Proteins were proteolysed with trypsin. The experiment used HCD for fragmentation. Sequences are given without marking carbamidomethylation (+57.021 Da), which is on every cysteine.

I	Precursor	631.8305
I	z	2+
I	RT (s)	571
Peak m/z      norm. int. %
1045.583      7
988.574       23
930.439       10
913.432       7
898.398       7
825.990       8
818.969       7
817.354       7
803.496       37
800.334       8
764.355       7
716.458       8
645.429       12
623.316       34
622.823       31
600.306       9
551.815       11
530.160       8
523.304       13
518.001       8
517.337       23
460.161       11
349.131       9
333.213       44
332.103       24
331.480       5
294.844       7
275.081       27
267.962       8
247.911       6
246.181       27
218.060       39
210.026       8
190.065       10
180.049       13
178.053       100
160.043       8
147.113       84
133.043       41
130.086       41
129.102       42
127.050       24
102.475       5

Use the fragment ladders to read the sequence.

Precursor record: m/z 631.8305 | charge 2+ | neutral mass 1261.646 Da.

In the y series, reading runs from the C-terminus and begins at water plus a proton (19.018):
y1 147.113: +128.095 = K
y2 246.181: +99.068 = V
y3 333.213: +87.032 = S
y5 517.337: +184.124 = tentatively A + L/I, order unknown
y6 645.429: +128.092 = K
y7 716.458: +71.029 = A
y8 803.496: +87.038 = S
y10 988.574: +185.078 = tentatively A + N, or G + Q, order unknown
Step from the final y ion to the whole peptide (MH+): 274.08 = tentatively C(+57.02) + N, order unknown

Stepping through the b ions from the N-terminus, beginning from a proton (1.007):
b2 218.060: +217.053 = tentatively C(+57.02) + G, order unknown
b3 275.081: +57.021 = G
b4 332.103: +57.022 = G
b5 460.161: +128.058 = Q
b? 817.354: +357.193 = residues left unassigned
b? 930.439: +113.085 = L/I
Mass difference, last b ion to MH+ minus H2O: 314.20 = residues left unassigned

Between the cleavages of b 817.354 and y 517.337, by the precursor mass: 71.03 = A

From these steps alone: [217.053]GGQSAKALSVK. L stands for leucine or isoleucine, which have the same mass.

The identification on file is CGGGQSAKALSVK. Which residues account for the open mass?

C(cam)G weighs 217.052, for the gap of 217.053.
Whole peptide: calculated 1261.645 Da, measured 1261.646.

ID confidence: 99%
Peak annotations:
mz,ion
129.102,y1-H2O+
130.086,y1-NH3+
133.043,a1+
147.113,y1+
190.065,a2+
218.060,b2+
246.181,y2+
275.081,b3+
332.103,b4+
333.213,y3+
460.161,b5+
517.337,y5+
523.304,y11++
530.160,b6-NH3+
551.815,y12++
622.823,prec-H2O++
623.316,prec-NH3++
645.429,y6+
716.458,y7+
800.334,b9-NH3+
803.496,y8+
817.354,b9+
930.439,b10+
988.574,y10+